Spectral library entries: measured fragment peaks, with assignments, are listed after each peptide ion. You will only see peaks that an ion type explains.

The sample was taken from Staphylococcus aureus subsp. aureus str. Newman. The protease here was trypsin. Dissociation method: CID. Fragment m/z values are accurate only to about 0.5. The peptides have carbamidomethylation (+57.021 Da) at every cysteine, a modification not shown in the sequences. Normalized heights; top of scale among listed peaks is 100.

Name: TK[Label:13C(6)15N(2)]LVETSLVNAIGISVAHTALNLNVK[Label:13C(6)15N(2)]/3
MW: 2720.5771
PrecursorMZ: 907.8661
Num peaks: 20
450.4 9 b4
579.4 10 b5
582.9 8 b11 2+
779.6 19 y7 or y15 2+
872.3 31 y17 2+
880.6 22 y8 or b8
921.8 11 y18 2+ or b18 2+
978.5 21 y19 2+
1007.6 10 b20 2+
1017.8 19 y9
1018.8 12 y9 M+1
1021.7 23 y20 2+
1072.4 58 y21 2+
1088.8 20 y10
1137.0 79 y22 2+
1177.5 18 y23-H2O 2+ or b23 2+
1186.5 100 y23 2+
1243.1 97 y24 2+
1274.9 19 y12
1445.0 14 y14
Assignment confidence: 99%